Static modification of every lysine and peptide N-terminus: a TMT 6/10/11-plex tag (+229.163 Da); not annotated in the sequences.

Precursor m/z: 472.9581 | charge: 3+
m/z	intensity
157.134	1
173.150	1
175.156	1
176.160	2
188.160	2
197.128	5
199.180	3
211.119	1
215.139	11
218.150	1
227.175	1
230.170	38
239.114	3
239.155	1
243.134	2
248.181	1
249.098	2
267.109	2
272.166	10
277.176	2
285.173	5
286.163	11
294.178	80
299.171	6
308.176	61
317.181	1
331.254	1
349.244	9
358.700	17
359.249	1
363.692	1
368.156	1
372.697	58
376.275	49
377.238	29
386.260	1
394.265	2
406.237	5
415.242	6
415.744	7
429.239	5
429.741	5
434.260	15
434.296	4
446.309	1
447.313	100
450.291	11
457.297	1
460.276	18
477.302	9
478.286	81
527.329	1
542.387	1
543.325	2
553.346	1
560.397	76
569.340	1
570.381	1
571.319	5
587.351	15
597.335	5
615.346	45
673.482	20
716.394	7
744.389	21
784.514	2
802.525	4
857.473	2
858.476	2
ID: FTHEILAK [secure, 99%]
Mods: only the fixed ones | Elemental formula: C61[13C]8H111N13[15N]2O16 | Explained intensity: 77% | Bond coverage: 7 of 7 | From protein: IP06473p (Dmel\CG14130, Q9VTP1) | Protein positions: 224-231 | Organism: Drosophila melanogaster | Neutral mass: 1415.852 Da
Marked peaks: y2 = 447.313, b2 = 478.286, y3 = 560.397, b3++ = 308.176, b4++ = 372.697, y1 = 376.275, b3 = 615.346, tag ion = 230.170, b1 = 377.238, b4 = 744.389, y4 = 673.482, b2-H2O = 460.276, a3 = 587.351, a2 = 450.291, internal EI-CO = 215.139, a1 = 349.244, a4 = 716.394, b3-H2O++ = 299.171, b5++ isotope = 429.741, b5++ = 429.239, b3-H2O = 597.335, y5 = 802.525, internal IL-CO = 199.180, internal TH = 239.114, internal EI = 243.134, internal HE = 267.109, b5 isotope = 858.476, y5-H2O = 784.514, b5 = 857.473, internal HE-H2O = 249.098, internal TH-CO = 211.119, y1-NH3 = 359.249, y3-H2O = 542.387, internal THE = 368.156, b4-H2O++ = 363.692, internal IL = 227.175

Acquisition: organism=Drosophila melanogaster. Recorded for this sample: run type: fraction series; strain: w1118; material: thorax (skeletal muscle), male; mixed conditions: age 1 week and 8 weeks; fraction: 3. enzyme=trypsin. Acquired on Orbitrap Fusion with HCD.